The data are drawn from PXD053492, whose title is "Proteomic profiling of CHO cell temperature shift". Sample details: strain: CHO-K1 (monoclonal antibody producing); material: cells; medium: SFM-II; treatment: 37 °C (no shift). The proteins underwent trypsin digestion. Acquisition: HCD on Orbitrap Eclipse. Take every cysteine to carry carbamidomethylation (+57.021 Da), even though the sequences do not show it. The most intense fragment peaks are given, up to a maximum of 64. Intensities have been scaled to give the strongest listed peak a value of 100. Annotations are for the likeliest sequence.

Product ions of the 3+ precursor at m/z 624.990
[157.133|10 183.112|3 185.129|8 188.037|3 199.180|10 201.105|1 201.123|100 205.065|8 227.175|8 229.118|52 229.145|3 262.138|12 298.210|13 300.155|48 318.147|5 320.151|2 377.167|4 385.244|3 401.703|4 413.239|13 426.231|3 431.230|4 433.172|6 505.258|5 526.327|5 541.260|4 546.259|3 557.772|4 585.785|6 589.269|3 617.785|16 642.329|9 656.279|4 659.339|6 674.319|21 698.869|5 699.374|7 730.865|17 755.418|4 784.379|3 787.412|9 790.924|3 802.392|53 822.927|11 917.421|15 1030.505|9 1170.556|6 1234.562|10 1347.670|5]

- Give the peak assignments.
  m/z 157.133: LA-CO internal
m/z 185.129: LA internal
m/z 199.180: IL-CO internal
m/z 201.123: a2+
m/z 205.065: GM(+15.99) internal
m/z 227.175: IL internal
m/z 229.118: b2+
m/z 262.138: y2+
m/z 298.210: LAI internal
m/z 300.155: b3+
m/z 318.147: LGM(+15.99) internal
m/z 377.167: y3+
m/z 385.244: a4+
m/z 401.703: y7++
m/z 413.239: b4+
m/z 426.231: PAEK internal
m/z 431.230: LLGM(+15.99) internal
m/z 433.172: GM(+15.99)LD internal
m/z 505.258: y4+
m/z 526.327: b5+
m/z 541.260: PAEKD internal
m/z 585.785: y11-CH4SO++
m/z 589.269: y10++
m/z 617.785: y11++
m/z 642.329: y12-CH4SO++
m/z 674.319: y12++
m/z 698.869: y13-CH4SO++
m/z 699.374: y13-CH4SO++ isotope
m/z 730.865: y13++
m/z 784.379: y7-H2O+
m/z 787.412: y14++
m/z 790.924: y15-CH4SO++
m/z 802.392: y7+
m/z 822.927: y15++
m/z 917.421: y8+
m/z 1030.505: y9+
m/z 1170.556: y11-CH4SO+
m/z 1234.562: y11+

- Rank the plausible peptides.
  DLAILLGM(+15.99)LDPAEKDDK
Reliability: 99%

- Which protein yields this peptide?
  Peroxiredoxin-6 (H671_5g14835, A0A061HYZ1), residues 116 to 132; the same sequence is also encoded elsewhere (other genes: 1).

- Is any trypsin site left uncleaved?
  Count: 1. Location: after K14.

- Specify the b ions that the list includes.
  b2, b3, b4 and b5.

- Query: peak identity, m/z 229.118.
  The peak at m/z 229.118 belongs to b2+, i.e. the first 2 residues (DL), charge 1+.